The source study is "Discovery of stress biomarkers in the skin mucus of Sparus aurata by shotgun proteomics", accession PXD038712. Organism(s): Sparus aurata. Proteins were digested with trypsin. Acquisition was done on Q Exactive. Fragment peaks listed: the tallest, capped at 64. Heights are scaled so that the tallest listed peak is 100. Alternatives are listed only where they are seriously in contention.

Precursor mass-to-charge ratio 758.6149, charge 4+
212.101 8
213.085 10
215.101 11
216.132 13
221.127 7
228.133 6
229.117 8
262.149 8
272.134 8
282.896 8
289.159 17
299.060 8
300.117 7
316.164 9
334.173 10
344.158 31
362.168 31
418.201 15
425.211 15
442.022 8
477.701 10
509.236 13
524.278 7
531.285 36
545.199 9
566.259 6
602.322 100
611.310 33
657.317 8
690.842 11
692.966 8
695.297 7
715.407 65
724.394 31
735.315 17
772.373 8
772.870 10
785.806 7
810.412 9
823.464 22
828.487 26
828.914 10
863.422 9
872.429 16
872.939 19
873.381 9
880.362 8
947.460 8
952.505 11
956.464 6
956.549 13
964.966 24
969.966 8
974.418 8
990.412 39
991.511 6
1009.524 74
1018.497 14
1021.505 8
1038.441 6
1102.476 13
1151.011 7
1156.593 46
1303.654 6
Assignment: [Acetyl]-STSKSNM[Oxidation]SDLGQSLYAM[Oxidation]AEQLIALENR
ID confidence: 90%
Modified residues: acetylation on the N-terminus, oxidation on M7 and oxidation on M17
Elemental formula: C125H207N35O48S2
Monoisotopic mass: 3030.4274 Da
Intensity explained: 39%
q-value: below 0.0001
Species: Sparus aurata
Observed mass: 3030.430 Da
Order not shown by the fragments: S1-A16, M17-E19, N26-R27
Matched peaks: {"y5": 602.32, "y18-H2O²⁺": 1009.52, "y6": 715.41, "y4": 531.29, "y7": 828.49, "y2": 289.16, "y3": 418.20, "b20²⁺": 1102.48, "y8": 956.55, "b4-NH3²⁺": 215.10, "b2-H2O": 213.09, "y2-NH3": 272.13, "b3-H2O": 300.12, "y11": 1303.65, "b19²⁺": 1038.44}